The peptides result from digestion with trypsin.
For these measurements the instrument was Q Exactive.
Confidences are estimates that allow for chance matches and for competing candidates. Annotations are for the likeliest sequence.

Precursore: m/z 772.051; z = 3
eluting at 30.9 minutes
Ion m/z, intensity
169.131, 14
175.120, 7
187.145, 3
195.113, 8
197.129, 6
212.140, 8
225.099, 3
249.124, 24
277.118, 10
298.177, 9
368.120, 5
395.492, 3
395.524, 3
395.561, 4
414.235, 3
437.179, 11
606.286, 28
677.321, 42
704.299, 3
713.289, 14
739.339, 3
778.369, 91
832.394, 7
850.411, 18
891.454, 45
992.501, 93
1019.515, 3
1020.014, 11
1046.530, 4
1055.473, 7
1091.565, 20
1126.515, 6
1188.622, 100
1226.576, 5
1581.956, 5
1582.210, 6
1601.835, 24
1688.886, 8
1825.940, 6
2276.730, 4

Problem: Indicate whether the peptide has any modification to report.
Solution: None to report.

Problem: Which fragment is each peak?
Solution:
m/z 175.120: y(1)
m/z 606.286: y(6)
m/z 677.321: y(7)
m/z 778.369: y(8)
m/z 891.454: y(9)
m/z 992.501: y(10)
m/z 1091.565: y(11)
m/z 1188.622: y(12)
m/z 1688.886: y(17)
m/z 1825.940: y(18)
m/z 1019.515: y(20) 2+
m/z 277.118: b(2)
m/z 713.289: b(6)
m/z 1126.515: b(10)
m/z 249.124: a(2)
m/z 197.129: internal-PV
m/z 225.099: internal-HS
m/z 298.177: internal-PVT
m/z 414.235: internal-PSTK
m/z 437.179: internal-PDHS

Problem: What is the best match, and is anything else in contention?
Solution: FEPDHSPSTKPVTITASSGAER
Match probability: 99%

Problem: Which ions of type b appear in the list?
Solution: b2, b6 and b10.

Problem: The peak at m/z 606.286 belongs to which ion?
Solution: What appears at m/z 606.286 is y(6), namely the last 6 residues (SSGAER), charge 1+.

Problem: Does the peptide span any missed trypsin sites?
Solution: Missed sites: 0.